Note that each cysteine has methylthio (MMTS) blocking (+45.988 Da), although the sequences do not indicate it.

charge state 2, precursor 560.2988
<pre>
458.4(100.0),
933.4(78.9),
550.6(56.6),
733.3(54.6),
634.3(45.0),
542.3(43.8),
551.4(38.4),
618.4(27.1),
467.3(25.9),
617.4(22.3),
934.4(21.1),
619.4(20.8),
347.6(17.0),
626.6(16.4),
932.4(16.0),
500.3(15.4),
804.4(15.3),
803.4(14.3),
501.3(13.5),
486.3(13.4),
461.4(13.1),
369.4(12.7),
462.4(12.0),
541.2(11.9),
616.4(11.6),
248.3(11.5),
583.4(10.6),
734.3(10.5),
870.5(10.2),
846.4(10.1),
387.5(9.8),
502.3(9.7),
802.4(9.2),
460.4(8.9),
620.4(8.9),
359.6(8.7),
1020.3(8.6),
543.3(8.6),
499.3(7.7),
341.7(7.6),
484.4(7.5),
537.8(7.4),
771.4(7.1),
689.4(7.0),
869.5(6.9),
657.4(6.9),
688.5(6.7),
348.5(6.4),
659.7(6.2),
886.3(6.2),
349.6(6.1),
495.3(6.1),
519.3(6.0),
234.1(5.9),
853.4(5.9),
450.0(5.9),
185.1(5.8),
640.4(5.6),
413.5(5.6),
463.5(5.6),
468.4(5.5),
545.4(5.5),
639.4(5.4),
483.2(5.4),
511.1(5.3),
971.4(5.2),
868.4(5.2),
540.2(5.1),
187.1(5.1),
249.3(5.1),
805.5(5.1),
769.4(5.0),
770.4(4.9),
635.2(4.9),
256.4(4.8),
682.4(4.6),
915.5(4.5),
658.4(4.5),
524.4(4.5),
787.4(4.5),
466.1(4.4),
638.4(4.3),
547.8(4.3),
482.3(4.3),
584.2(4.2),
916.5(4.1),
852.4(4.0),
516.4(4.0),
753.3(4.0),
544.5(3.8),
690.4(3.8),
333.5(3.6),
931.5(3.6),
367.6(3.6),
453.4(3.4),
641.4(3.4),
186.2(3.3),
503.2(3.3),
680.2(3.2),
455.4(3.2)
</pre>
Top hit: VSSLVDDAVSK (99%)
Modified residues: none
Chemical formula: C47H82N12O19
Monoisotopic mass: 1118.5819 Da
Precursor mass error: +1.0 ppm
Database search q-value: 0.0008
Organism: Bemisia tabaci
Order not shown by the fragments: D7-A8, S10-K11
Fragment annotation: 187.1 = b2; 234.1 = y2; 467.3 = y9++; 486.3 = b5; 519.3 = y5; 634.3 = y6; 635.2 = y6 iso1; 733.3 = y7; 734.3 = y7 iso1; 769.4 = b8-H2O; 787.4 = b8; 846.4 = y8; 868.4 = b9-H2O; 886.3 = b9; 915.5 = y9-H2O; 933.4 = y9; 934.4 = y9 iso1; 1020.3 = y10

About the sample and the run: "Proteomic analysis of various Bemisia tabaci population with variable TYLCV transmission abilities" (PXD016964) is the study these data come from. The sample comes from Bemisia tabaci. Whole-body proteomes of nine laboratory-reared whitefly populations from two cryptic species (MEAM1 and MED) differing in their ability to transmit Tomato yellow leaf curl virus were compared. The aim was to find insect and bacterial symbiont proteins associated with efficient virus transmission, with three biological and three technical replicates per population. Recorded for this sample: material: whole adult insects; medium: cotton seedlings. Protein digestion was performed with trypsin. Recorded on LTQ Orbitrap Velos. Low-resolution MS/MS; allow 0.5 m/z on fragment masses.